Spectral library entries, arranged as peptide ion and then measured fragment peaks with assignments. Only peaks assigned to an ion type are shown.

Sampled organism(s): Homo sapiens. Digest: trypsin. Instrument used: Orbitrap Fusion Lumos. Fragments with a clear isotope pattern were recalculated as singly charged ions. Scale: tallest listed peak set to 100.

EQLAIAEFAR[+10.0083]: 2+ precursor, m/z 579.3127
120.081	7	imm F
185.128	9	y1
240.097	31	b2-18
256.165	5	y2
258.108	24	b2
353.182	50	b3-18
371.191	5	b3
403.233	8	y3
424.219	36	b4-18
532.276	18	y4
603.313	100	y5
716.398	70	y6
787.434	95	y7
900.518	85	y8
Est. probability: 99%

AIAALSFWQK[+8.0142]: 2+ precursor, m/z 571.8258
120.081	5	imm F
137.117	4	y1-18
155.127	6	y1
157.133	52	a2
173.128	9	LS-28 internal
185.128	30	b2
201.123	9	LS internal
256.166	18	b3
283.186	3	y2
327.203	12	b4
469.266	9	y3
616.335	5	y4
703.366	30	y5
816.451	30	y6
887.488	34	y7
958.525	100	y8
Est. probability: 99%

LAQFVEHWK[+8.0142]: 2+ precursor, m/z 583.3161
110.071	6	imm H
137.116	7	y1-18
155.127	8	y1
157.133	29	a2
185.128	23	b2
200.103	8	AQ internal
313.187	16	b3
341.207	12	y2
478.267	11	y3
482.250	33	y7-18^2
526.774	30	y8^2
607.308	14	y4
706.377	29	y5
853.446	77	y6
964.480	88	y7-17
981.505	54	y7
1052.540	27	y8
1165.624	100	precursor
Est. probability: 99%

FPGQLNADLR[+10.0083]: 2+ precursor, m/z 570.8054
120.081	6	imm F
155.082	1	PG internal
185.127	3	y1
186.087	2	GQ internal
217.134	11	a2
245.129	6	b2
283.140	8	PGQ internal
298.212	51	y2
302.150	2	b3
396.225	3	PGQL internal
402.214	2	a4
413.239	3	y3
430.210	6	b4
484.276	3	y4
515.299	3	a5
543.294	3	b5
561.802	1	precursor-18^2
598.320	17	y5
711.404	24	y6
728.372	1	b7
821.449	2	y7-18
826.377	2	b8-17
839.462	9	y7
843.401	26	b8
896.483	56	y8
976.511	7	y9-17
993.537	100	y9
1140.603	100	precursor
Est. probability: 99%